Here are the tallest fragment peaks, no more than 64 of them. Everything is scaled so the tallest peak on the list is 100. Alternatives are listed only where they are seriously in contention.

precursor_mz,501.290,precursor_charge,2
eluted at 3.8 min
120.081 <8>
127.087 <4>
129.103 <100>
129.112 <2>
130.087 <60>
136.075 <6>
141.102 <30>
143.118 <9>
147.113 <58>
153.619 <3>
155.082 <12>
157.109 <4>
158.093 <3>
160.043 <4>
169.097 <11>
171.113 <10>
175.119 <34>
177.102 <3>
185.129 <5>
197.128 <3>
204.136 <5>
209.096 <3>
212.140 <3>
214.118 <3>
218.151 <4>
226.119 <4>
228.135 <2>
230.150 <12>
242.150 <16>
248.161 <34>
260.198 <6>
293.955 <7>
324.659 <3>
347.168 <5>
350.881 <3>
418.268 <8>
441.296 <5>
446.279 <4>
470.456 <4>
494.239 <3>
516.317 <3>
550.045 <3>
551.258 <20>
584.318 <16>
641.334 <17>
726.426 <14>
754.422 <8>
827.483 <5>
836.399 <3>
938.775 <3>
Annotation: {"y1-H2O": 129.103, "a1": 129.112, "y1-NH3": 130.087, "y1": 147.113, "y2-H2O": 230.150, "y2": 248.161, "y4": 418.268, "b5": 584.318, "b6": 641.334, "a7": 726.426, "b7": 754.422}
Leading candidate: RVNVDGITK
ID confidence: 98%
Modified residues: none | Formula: C42H76N14O14 | Calculated mass: 1000.5665 Da | Explained intensity: 55% | Cleavages seen: 4 of 8

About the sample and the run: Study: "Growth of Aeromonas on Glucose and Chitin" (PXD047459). The study's record names Aeromonas bestiarum and Aeromonas rivuli. Conditions of this sample: strain: DSM 13956; material: culture supernatant (secretome); medium: M9 minimal medium with amorphous chitin 0.5 g/L. The sample was digested using trypsin. Which instrument and fragmentation? Q Exactive HF and HCD.